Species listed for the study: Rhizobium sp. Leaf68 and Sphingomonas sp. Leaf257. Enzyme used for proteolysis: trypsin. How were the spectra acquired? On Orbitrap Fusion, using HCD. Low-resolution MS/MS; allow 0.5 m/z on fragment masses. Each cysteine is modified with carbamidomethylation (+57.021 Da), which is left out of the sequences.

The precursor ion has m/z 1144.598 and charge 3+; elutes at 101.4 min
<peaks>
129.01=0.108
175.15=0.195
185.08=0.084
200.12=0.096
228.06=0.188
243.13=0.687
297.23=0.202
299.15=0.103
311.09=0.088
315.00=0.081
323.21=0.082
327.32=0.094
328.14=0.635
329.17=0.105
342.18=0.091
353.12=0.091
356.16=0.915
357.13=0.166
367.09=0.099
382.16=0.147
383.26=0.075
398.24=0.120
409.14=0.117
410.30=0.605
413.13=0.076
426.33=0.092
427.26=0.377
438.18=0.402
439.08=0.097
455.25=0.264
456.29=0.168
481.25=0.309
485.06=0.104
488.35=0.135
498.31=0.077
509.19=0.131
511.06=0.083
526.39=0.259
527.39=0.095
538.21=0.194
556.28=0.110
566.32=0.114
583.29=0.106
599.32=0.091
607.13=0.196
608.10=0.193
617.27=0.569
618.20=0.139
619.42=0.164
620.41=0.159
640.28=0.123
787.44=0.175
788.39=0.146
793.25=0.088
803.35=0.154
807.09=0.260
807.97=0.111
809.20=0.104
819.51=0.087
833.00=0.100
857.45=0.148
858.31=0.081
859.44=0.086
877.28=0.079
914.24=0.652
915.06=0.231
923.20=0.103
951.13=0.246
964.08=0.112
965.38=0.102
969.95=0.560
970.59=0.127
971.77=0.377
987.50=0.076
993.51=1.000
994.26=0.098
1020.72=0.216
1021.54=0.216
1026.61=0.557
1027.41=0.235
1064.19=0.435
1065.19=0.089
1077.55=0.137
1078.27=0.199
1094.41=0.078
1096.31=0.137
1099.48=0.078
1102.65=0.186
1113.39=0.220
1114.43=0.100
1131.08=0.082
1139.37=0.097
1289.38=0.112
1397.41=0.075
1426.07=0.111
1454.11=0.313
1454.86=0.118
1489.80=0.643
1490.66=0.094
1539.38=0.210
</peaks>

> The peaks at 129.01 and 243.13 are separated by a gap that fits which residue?
The residue mass of asparagine (N) is 114.04, which matches the gap of 114.12.

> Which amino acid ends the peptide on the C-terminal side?
R, arginine.

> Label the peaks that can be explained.
b2 129.01, y1 175.15, b3 243.13, a4 328.14, b4 356.16, b4 isotope 357.13, a5 427.26, b5-NH3 438.18, b5-NH3 isotope 439.08, b5 455.25, y4 488.35, a6 498.31, b6 526.39, b6 isotope 527.39, b7-NH3 or y10++ 566.32, b7 583.29, y5-H2O 599.32, y5 617.27, y5 isotope 618.20, b8 640.28, y7 803.35, y15++ 807.09, y16++ 857.45, b27+++ 877.28, y17++ 914.24, y28+++ 969.95, y18++ 971.77, y29+++ 993.51, y30+++ 1026.61, y31+++ 1064.19, y20++ or b12-NH3 1077.55, b12 1094.41, y28++ 1454.11

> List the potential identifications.
* GANLVAGGTDTHLALVDLTPLGITGRDADEALER 0.99

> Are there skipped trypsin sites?
missed=1; after R26.

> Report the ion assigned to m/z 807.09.
m/z 807.09 = y15++; the last 15 residues (PLGITGRDADEALER), charge 2+.

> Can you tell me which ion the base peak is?
m/z 993.51 is due to y29+++, that is, the last 29 residues (AGGTDTHLALVDLTPLGITGRDADEALER), charge 3+.

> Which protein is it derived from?
Serine hydroxymethyltransferase (glyA, A0ABU5LMD0, Sphingomonas sanguinis), residues 311 to 344.